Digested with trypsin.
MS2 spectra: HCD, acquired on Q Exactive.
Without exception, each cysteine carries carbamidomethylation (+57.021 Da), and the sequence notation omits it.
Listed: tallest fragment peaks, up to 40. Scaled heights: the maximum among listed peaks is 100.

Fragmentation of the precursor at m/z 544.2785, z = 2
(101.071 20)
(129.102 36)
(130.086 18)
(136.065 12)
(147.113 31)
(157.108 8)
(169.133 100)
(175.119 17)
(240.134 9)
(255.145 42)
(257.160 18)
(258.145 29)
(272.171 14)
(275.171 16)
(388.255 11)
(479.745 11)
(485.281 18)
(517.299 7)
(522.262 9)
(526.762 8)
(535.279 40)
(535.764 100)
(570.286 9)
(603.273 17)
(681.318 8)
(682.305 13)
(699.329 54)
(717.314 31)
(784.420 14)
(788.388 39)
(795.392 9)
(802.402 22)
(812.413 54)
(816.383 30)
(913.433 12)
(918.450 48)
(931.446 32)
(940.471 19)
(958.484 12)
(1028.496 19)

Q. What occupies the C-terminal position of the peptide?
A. The residue is arginine (R).

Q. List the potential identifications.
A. RESTENVPR
Estimated probability: 99%

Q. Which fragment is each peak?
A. parent-NH3^2 = 535.764; y2-NH3 = 255.145; a7 = 788.388; y8 = 931.446; b6 = 717.314; b7 = 816.383; y7 = 802.402; y4 = 485.281; y1 = 175.119; b5 = 603.273; y2 = 272.171; b8 = 913.433; y1-H2O = 157.108

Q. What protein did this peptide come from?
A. Pro-neuropeptide Y (NPY, P01303), residues 80 to 88.

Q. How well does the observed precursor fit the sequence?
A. Compared with the calculated m/z (544.2782), the error amounts to +0.6 ppm.